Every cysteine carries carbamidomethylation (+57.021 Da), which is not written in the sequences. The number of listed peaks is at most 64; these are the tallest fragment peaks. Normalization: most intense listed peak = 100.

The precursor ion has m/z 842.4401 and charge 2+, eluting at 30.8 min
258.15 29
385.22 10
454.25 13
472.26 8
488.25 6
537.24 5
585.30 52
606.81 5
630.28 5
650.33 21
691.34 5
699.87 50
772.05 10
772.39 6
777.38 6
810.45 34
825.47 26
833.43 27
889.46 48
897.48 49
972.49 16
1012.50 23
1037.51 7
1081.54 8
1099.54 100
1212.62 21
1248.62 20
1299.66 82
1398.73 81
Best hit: WVVSISDSPKPPSER
Confidence: 99%
Next best: nothing close
Molecular formula: C75H118N20O24
Calculated monoisotopic mass: 1682.8628 Da
Precursor mass error: +1.7 ppm
Neutral mass: 1682.866 Da
Stretches of unproven order: W1-V2, P9-K10, P12-R15
Fragment annotation: 385.22 = b3, 454.25 = b4-H2O, 472.26 = b4, 488.25 = y4, 585.30 = y5, 606.81 = y11++, 650.33 = y12++, 699.87 = y13++, 810.45 = y7, 833.43 = precursor-H2O++, 897.48 = y8, 1012.50 = y9, 1081.54 = y10-H2O, 1099.54 = y10, 1212.62 = y11, 1299.66 = y12, 1398.73 = y13

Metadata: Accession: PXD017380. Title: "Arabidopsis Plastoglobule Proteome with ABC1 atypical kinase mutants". The biological source of the sample is Arabidopsis thaliana. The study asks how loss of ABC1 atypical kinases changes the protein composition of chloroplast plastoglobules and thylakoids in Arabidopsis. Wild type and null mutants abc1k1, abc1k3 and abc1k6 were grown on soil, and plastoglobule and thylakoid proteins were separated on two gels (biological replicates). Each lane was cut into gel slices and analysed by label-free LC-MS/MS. Sample conditions: strain: Col-0; time: 2.5 weeks growth; medium: soil, 16 hour photoperiod. Protein digestion was performed with trypsin. Instrument | Q Exactive.